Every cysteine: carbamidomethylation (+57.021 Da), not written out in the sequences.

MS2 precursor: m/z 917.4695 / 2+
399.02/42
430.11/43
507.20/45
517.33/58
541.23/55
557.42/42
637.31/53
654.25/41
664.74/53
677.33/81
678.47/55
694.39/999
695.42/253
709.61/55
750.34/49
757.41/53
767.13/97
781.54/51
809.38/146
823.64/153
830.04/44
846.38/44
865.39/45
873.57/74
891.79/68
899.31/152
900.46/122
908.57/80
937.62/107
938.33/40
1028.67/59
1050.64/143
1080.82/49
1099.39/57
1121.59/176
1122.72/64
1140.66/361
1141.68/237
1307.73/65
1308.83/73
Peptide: STPLQWAIKDPYQMR (high)
Modifications: none | Elemental formula: C83H128N22O23S | Calculated monoisotopic mass: 1832.9243 Da | Error: +0.1 ppm | Intensity explained: 57% | Residues the ladder does not order: S1-T2, P3-Q5, P11-R15
Peak identities:
694.39	y5
809.38	y6 +D
937.62	y7 +K
1050.64	y8 +I
1121.59	y9 +A
1307.73	y10 +W
823.64	y13++ +PLQ
1140.66	b10
677.33	y5-NH3
908.57	p-H2O++
1141.68	b10 iso1

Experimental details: In terms of species, the sample is from Cutibacterium granulosum DSM 20700. Enzyme: trypsin. Measured on Orbitrap Fusion Lumos (CID). MS2 resolution: low (0.5 m/z tolerance).